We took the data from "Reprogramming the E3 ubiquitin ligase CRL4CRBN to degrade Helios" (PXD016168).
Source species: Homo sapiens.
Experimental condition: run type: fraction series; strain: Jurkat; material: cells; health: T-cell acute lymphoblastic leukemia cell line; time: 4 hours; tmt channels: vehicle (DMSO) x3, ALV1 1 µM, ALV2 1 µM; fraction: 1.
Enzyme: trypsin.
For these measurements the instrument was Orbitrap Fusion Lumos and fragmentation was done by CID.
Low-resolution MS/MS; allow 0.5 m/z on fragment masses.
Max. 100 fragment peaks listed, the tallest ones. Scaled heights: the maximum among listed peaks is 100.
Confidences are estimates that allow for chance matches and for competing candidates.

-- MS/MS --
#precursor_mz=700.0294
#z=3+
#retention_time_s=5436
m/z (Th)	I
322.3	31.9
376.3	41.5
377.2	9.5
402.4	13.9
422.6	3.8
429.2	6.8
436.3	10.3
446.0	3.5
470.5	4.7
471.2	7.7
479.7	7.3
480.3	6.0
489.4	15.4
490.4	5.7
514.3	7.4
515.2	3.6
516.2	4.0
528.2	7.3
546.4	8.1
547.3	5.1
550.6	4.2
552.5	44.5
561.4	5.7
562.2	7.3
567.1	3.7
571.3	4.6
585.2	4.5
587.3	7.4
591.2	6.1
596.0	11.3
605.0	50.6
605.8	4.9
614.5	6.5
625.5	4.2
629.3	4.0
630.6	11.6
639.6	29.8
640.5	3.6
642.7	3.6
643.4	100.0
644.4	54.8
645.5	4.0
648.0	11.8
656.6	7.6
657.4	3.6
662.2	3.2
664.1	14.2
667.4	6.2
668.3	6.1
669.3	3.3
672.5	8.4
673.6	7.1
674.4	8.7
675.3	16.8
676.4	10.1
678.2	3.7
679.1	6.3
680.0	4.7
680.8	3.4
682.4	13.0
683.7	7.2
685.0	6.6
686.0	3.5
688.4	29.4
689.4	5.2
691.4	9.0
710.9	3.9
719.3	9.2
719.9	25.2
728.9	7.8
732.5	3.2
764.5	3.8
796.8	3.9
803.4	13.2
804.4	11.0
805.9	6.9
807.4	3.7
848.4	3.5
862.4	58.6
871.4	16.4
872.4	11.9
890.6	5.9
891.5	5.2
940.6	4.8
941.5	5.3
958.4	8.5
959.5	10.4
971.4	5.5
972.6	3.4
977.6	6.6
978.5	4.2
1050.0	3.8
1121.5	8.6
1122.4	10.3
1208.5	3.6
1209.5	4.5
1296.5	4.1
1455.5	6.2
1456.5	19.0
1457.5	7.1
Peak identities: 643.4 = y4, 644.4 = y4 iso1, 605.0 = b9^2, 552.5 = b8-H2O^2, 376.3 = y1, 322.3 = y4^2, 639.6 = b10-H2O^2, 675.3 = b4, 871.4 = b6, 489.4 = y2, 664.1 = y10^2, 402.4 = y5^2 or b2, 803.4 = y5, 596.0 = b9-H2O^2, 959.5 = y7-H2O, 436.3 = b6^2, 377.2 = y1 iso1, 719.3 = b11-H2O^2, 1121.5 = b8, 958.4 = b7, 546.4 = y3, 977.6 = y7, 614.5 = y9^2, 1455.5 = b11, 890.6 = y6, 490.4 = y2 iso1, 561.4 = b8^2, 978.5 = y7 iso1, 1208.5 = b9
Best match: [TMT6plex]-GDIC[Carbamidomethyl]PVSYSSC[Carbamidomethyl]PGIK[TMT6plex] - 99%
Modified residues: a TMT 6/10/11-plex tag on the N-terminus, carbamidomethylation on C4, carbamidomethylation on C11 and a TMT 6/10/11-plex tag on K15
Formula: C85[13C]8H150N20[15N]2O28S2
Monoisotopic mass: 2097.0640 Da
Precursor mass error: +1.1 ppm
Matched intensity: 52%
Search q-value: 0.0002
Residues whose order the peaks leave open: G1-C4